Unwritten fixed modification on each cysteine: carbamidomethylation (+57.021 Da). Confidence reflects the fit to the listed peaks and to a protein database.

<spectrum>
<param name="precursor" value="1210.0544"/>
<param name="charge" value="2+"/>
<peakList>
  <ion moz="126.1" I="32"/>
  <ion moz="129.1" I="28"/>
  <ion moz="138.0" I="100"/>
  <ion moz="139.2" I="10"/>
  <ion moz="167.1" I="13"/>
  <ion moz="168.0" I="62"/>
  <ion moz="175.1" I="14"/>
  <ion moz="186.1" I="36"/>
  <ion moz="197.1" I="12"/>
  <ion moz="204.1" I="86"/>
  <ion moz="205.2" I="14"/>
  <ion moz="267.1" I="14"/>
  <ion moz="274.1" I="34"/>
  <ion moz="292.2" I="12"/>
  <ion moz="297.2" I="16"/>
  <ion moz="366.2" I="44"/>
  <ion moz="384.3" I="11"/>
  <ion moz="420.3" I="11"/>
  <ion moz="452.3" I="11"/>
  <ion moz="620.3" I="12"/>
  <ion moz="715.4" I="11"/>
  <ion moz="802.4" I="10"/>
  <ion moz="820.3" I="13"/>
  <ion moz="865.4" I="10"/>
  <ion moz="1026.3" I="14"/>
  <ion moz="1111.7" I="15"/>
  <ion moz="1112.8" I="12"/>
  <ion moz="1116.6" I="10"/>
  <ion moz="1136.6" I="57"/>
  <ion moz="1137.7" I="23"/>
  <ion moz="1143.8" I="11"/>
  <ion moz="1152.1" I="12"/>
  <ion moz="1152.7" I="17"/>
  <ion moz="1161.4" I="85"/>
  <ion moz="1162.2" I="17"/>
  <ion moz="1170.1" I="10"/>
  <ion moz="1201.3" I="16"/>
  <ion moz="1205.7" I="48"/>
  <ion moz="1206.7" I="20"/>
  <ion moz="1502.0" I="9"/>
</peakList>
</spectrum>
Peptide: unassigned
Precursor neutral mass: 2418.094 Da

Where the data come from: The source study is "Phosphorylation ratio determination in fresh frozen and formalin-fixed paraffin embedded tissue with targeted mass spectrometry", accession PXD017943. This one is from Homo sapiens. Sample details: material: fresh frozen brain tissue; clinical group: normal brain. Measurements were performed with Orbitrap Fusion Lumos as the instrument. Fragment m/z values are accurate only to about 0.5.